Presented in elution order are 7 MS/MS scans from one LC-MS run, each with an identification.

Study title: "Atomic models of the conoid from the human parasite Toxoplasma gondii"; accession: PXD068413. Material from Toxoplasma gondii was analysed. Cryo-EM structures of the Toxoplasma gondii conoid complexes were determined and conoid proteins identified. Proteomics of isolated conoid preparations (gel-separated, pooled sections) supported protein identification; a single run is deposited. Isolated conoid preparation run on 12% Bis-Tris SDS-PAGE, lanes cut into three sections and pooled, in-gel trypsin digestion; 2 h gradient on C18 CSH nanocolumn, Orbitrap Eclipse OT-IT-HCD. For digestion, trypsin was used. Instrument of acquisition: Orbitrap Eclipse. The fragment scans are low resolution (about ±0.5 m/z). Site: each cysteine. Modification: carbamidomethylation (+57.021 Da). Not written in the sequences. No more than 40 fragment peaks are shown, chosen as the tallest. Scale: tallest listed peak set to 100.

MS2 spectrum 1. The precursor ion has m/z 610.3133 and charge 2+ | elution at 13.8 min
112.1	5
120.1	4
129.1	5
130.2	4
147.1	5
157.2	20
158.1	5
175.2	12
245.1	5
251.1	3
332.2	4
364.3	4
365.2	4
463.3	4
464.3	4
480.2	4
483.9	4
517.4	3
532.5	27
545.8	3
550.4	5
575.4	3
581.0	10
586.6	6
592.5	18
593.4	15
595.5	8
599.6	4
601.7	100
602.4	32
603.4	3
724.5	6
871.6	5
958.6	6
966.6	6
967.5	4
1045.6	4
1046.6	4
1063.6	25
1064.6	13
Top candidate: RPPASGSAFSSR (firm, 99%)
Source protein: Uncharacterized protein (TGME49_211850, A0A125YRD9)
Precursor neutral mass: 1218.612 Da
Residues the ladder does not order: P3-A8
Peak annotations:
ion	m/z
imm F	120.1
a1	129.1
y1-H2O	157.2
y1	175.2
y3-NH3	332.2
y10^2	483.9
y11^2	532.5
y5-NH3	550.4
precursor-H2O^2	601.7
b8	724.5
b9	871.6
b10	958.6
y10	966.6
y10 M+1	967.5
y11	1063.6
y11 M+1	1064.6

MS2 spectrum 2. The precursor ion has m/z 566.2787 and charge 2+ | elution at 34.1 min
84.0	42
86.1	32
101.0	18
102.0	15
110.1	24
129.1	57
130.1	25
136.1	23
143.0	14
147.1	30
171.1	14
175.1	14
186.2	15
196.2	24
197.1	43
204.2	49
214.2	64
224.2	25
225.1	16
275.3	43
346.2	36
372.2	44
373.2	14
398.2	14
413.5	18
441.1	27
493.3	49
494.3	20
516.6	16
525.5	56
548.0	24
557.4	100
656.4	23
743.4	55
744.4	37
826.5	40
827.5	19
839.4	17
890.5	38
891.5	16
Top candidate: QIM[+15.9949]SYFAAGK (firm, 99%)
Source protein: Myosin E (TGME49_239560, A0A125YIV9)
Precursor neutral mass: 1130.543 Da
Residues the ladder does not order: Q1-I2
Peak annotations:
ion	m/z
imm L/I	86.1
a1	101.0
y1-H2O	129.1
imm Y	136.1
y1	147.1
y2-H2O	186.2
y2	204.2
a2	214.2
b2-H2O	224.2
y3	275.3
y4	346.2
b3-NH3 or y7^2	372.2
y5	493.3
y5 M+1	494.3
precursor-H2O^2	557.4
y6	656.4
y7	743.4
b7-H2O	839.4
y8	890.5
y8 M+1	891.5

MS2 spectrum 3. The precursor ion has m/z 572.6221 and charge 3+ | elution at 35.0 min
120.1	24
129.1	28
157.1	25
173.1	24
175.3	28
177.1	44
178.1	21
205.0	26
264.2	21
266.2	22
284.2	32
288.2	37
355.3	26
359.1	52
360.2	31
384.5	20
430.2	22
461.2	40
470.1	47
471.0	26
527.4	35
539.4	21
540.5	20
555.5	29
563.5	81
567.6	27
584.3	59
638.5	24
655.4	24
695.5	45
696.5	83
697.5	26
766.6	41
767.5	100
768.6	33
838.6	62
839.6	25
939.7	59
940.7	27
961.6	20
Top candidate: VHYGGYTPSVAGPAPSR (good, 90%)
Source protein: Ubiquinol-cytochrome c chaperone, putative (TGME49_298030, S8GK18)
Precursor neutral mass: 1714.844 Da
Residues the ladder does not order: V1-T7, P8-V10, P15-S16
Peak annotations:
ion	m/z
y1-H2O	157.1
y1	175.3
y5^2	264.2
y3	359.1
y4	430.2
y10^2	470.1
y5	527.4
y6	584.3
y7	655.4

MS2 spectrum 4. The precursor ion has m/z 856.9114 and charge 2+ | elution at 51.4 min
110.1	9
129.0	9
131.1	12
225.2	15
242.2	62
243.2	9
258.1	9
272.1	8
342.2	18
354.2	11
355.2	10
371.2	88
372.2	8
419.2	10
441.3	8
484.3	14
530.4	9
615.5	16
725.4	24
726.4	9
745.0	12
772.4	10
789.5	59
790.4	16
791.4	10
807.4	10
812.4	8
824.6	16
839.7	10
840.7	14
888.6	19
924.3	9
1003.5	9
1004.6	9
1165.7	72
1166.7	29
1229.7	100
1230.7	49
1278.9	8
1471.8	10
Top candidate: LQELPEDVPTGDM[+15.9949]PR (firm, 99%)
Source protein: DNA helicase (TGME49_243920, A0A125YSK8)
Precursor neutral mass: 1711.808 Da
Residues the ladder does not order: L1-Q2, P5-E6, P9-D12, P14-R15
Peak annotations:
ion	m/z
b2-NH3	225.2
b2	242.2
y2	272.1
b3-NH3	354.2
b3	371.2
b3 M+1	372.2
y3	419.2
b4	484.3
y11^2	615.5
y7-NH3	772.4
y7	789.5
y7 M+1	790.4
b7-H2O	807.4
y8	888.6
b8	924.3
y9	1003.5
y11	1229.7
y11 M+1	1230.7
y13	1471.8

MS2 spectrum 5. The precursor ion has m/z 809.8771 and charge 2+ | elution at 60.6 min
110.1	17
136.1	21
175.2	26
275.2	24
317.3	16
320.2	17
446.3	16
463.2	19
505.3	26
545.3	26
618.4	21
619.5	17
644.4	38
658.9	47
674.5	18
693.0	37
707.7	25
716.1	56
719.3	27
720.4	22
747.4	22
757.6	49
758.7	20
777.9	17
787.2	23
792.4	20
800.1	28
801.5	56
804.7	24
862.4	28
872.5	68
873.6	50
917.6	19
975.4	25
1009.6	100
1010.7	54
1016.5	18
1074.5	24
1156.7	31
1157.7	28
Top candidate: GMNCFHDLVVEAAR (firm, 99%)
Source protein: CRAL/TRIO domain-containing protein (TGME49_297180, S8FEB8)
Precursor neutral mass: 1617.740 Da
Residues the ladder does not order: G1-M2
Peak annotations:
ion	m/z
imm H	110.1
y1	175.2
a3	275.2
y3	317.3
y4	446.3
b4	463.2
y9^2	505.3
y5	545.3
y6	644.4
y11^2	658.9
y12^2	716.1
a6	719.3
b6	747.4
y7	757.6
y7 M+1	758.7
b7	862.4
y8	872.5
b8	975.4
y9	1009.6
y9 M+1	1010.7
b9	1074.5
y10	1156.7
y10 M+1	1157.7

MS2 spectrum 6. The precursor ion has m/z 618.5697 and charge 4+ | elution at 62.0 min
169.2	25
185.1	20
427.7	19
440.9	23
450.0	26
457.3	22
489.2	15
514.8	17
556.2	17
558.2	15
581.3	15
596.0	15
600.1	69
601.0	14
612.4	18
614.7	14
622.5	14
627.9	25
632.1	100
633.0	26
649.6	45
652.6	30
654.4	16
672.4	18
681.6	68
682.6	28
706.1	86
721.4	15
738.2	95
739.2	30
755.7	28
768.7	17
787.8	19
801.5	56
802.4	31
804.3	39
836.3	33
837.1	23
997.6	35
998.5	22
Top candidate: VDREATEPVLVGLDEEM[+15.9949]QLRR (good, 90%)
Source protein: Uncharacterized protein (TGME49_224700, S8F0H4)
Precursor neutral mass: 2470.250 Da
Residues the ladder does not order: V1-T6, G12-D14, E15-R21
Peak annotations:
ion	m/z
b8^2	450.0
y7^2	489.2
b10^2	556.2
y10^2	632.1
b6-H2O	654.4
b6	672.4
y11^2	681.6
y12^2	738.2
y13^2	787.8
b7	801.5
b7 M+1	802.4
y14^2	836.3
b9	997.6
b9 M+1	998.5

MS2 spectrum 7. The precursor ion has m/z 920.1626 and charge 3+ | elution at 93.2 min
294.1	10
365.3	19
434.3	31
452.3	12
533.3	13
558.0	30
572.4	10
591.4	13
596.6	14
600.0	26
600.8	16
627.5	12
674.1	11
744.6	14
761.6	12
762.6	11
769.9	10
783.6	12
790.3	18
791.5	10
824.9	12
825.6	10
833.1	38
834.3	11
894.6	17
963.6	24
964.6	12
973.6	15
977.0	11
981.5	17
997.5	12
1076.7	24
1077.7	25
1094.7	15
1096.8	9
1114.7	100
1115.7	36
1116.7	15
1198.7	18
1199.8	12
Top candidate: DPQLQQALSLPPVASVPNLGAATGASQK (good, 90%)
Source protein: Proteophosphoglycan 5, related protein (TGME49_201240, A0A125YVH9)
Precursor neutral mass: 2757.466 Da
Residues the ladder does not order: D1-L8, P12-V16, P17-L19, G20-A22, T23-K28
Peak annotations:
ion	m/z
y12^2	558.0
y6	591.4
b11^2	596.6
y9	790.3
y9 M+1	791.5
y18^2	833.1
b8	894.6
b9-H2O	963.6
b9	981.5
b10-H2O	1076.7
b10-NH3	1077.7
b10	1094.7
y12	1114.7
y12 M+1	1115.7